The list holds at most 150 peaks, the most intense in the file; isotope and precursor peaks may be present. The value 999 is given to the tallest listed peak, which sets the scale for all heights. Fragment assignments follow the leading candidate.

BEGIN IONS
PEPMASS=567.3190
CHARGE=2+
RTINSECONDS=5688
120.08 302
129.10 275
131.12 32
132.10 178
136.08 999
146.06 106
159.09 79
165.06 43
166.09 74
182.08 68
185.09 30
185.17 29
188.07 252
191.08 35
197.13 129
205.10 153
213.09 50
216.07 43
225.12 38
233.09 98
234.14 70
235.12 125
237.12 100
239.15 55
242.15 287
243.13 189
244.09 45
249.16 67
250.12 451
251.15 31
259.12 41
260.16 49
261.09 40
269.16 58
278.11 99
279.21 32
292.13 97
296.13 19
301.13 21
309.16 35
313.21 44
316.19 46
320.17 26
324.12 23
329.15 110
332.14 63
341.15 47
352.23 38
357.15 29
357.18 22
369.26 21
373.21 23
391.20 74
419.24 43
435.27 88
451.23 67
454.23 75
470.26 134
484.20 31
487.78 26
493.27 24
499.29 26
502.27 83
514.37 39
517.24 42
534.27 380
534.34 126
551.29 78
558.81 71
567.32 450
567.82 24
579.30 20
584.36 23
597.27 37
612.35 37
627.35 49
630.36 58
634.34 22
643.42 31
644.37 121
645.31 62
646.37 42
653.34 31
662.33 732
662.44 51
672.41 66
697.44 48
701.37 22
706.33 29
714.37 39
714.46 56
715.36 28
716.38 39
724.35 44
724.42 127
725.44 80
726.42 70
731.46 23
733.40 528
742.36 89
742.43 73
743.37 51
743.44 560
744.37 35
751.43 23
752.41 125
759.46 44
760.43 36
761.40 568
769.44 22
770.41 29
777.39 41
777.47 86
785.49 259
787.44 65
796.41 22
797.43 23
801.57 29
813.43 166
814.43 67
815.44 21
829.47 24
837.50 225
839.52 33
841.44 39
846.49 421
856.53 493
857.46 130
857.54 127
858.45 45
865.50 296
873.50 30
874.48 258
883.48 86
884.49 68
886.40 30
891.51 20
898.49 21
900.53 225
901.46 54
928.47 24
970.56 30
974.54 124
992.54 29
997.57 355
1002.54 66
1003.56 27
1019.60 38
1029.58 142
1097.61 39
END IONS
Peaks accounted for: 132.10 [y1 +I], 644.37 [y5], 743.44 [y6 +V], 856.53 [y7 +L], 1019.60 [y8 +Y], 278.11 [b2 +NY], 391.20 [b3 +L], 646.37 [b5 +VR], 759.46 [b6 +I], 873.50 [b7 +N], 1002.54 [b8 +E], 243.13 [y2-H2O], 357.18 [y3-H2O], 470.26 [y4-H2O], 627.35 [y5-NH3], 725.44 [y6-H2O], 726.42 [y6-NH3], 261.09 [b2-NH3], 742.43 [b6-NH3], 250.12 [a2], 731.46 [a6], 974.54 [a8], 558.81 [prec-NH3^2], 567.32 [prec^2], 369.26 [internal-LVR], 136.08 [immonium Y], 567.82 [prec^2+i]
Assignment: NYLVRINEI
Assignment confidence: 0.99
Mass error: -0.5 ppm
Matched intensity: 29%
Bond coverage: 8 of 8
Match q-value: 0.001
Source protein: ATP-dependent RNA helicase A (DHX9, Q08211)

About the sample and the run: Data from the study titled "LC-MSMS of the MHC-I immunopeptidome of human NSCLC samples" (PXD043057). Derived from Homo sapiens. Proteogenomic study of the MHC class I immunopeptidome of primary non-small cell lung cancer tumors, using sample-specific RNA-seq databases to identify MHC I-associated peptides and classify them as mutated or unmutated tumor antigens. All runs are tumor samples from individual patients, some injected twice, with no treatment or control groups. Conditions of this sample: material: lung tumor tissue; clinical group: non-small cell lung carcinoma; extract: MHC class I immunoprecipitation (W6/32), eluted peptides. The peptides under study were measured in the absence of a protease digestion step. Measured on orbitrap.